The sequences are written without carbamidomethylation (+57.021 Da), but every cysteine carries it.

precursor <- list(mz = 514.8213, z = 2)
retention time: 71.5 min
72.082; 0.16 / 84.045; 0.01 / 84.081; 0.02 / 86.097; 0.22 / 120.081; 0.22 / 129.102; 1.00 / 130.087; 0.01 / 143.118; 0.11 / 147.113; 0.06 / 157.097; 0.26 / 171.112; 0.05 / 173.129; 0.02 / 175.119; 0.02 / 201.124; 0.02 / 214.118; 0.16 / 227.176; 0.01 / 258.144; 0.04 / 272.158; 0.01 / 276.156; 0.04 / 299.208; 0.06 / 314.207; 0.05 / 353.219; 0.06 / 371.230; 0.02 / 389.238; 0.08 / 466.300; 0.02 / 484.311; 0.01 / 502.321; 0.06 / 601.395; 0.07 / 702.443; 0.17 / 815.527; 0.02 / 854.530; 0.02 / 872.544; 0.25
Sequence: GVGLTVLLEK
Estimated probability: 99%
Modifications: none
Molecular formula: C47H85N11O14
Precursor error: +0.3 ppm
Intensity explained: 88%
Backbone bonds with an ion: 8 of 9
Protein match: phosphoenolpyruvate--glycerone phosphotransferase (dhaK, A0AAJ6AQX5)
Position in protein: 149-158
Neutral mass: 1027.628 Da
Order not fixed by the main ion series: G1-V2
Identified fragments:
72.082; 0.16 "imm(V)" / 84.045; 0.01 "imm(E-H2O)" / 84.081; 0.02 "imm(K-NH3)" / 86.097; 0.22 "imm(L/I)" / 120.081; 0.22 "?" / 129.102; 1.00 "a_2" / 130.087; 0.01 "y_1-NH3" / 143.118; 0.11 "internal-GL-CO" / 147.113; 0.06 "y_1" / 157.097; 0.26 "b_2" / 171.112; 0.05 "internal-GL" / 173.129; 0.02 "internal-TV-CO" / 175.119; 0.02 "?" / 201.124; 0.02 "internal-TV" / 214.118; 0.16 "b_3" / 227.176; 0.01 "internal-LL" / 258.144; 0.04 "y_2-H2O" / 272.158; 0.01 "?" / 276.156; 0.04 "y_2" / 299.208; 0.06 "?" / 314.207; 0.05 "internal-LTV" / 353.219; 0.06 "?" / 371.230; 0.02 "y_3-H2O" / 389.238; 0.08 "y_3" / 466.300; 0.02 "?" / 484.311; 0.01 "y_4-H2O" / 502.321; 0.06 "y_4" / 601.395; 0.07 "y_5" / 702.443; 0.17 "y_6" / 815.527; 0.02 "y_7" / 854.530; 0.02 "y_8-H2O" / 872.544; 0.25 "y_8"

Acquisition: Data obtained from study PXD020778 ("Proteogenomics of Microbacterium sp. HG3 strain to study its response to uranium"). Sample species: Microbacterium sp. Sample details: strain: HG3. The digestion used trypsin. The peptides were measured on Q Exactive HF.